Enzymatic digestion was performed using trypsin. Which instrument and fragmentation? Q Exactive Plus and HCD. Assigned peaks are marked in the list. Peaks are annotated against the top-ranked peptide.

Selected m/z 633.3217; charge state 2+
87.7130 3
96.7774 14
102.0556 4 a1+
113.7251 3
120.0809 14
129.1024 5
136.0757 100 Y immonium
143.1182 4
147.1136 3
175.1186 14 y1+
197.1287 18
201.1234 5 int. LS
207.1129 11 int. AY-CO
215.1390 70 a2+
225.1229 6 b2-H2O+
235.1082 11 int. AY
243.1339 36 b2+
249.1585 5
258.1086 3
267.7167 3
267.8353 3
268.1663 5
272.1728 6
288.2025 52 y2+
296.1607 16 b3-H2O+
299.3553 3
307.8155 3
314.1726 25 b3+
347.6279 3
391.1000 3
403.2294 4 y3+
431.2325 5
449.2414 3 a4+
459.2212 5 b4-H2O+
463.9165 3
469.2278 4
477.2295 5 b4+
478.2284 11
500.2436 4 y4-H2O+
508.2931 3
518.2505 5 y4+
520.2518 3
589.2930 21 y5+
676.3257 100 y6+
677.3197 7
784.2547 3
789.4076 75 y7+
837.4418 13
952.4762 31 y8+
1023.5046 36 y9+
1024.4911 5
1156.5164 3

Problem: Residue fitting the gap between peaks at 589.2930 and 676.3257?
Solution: A residue mass of 87.0320, that of serine (S), matches the observed gap of 87.0327.

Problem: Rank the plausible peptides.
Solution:
1. ELAYLSADDLR - secure, 99%

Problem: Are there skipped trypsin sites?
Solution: None were missed.

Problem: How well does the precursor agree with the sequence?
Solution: Theoretical m/z = 633.3222, thus error = -0.9 ppm.